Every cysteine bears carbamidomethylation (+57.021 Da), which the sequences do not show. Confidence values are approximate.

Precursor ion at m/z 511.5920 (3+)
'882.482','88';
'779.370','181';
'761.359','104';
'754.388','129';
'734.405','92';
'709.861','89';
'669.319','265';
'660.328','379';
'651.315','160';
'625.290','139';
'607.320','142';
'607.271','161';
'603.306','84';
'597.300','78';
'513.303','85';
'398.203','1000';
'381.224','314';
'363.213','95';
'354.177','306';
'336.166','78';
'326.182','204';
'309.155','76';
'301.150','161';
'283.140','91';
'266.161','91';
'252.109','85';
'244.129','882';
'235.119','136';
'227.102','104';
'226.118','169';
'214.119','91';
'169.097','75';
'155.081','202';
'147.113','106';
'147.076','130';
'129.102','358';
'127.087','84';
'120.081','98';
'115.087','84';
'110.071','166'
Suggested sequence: GGVNDAHKFPEPHK
Confidence: 99%
Molecular formula: C68H101N21O20; Explained intensity: 30%; Cleavages seen: 8 of 13; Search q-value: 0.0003; Protein's organism: Phaffia rhodozyma; Observed mass: 1531.754 Da; Residues the ladder does not order: D5-H7, P10-E11, P12-H13
Ions assigned: {"y11++": 660.328, "y1-H2O+": 129.102, "y3+": 381.224, "imm(H)": 110.071, "y5+": 607.320, "y6+": 754.388, "y1+": 147.113, "imm(F)": 120.081, "y3-H2O+": 363.213, "b3+": 214.119, "y2-H2O+": 266.161, "y12++": 709.861, "y7+": 882.482, "y10++": 603.306}

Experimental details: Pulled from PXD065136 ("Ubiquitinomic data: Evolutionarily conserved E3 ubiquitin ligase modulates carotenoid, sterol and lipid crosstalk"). The biological material was derived from Phaffia rhodozyma. Sample conditions: strain: CBS 6938; material: cells; time: 12 h culture; extract: K-ε-GG ubiquitin remnant peptide enrichment. Protein cleavage by trypsin. Instrument used: Q Exactive HF-X. Fragmentation used: HCD.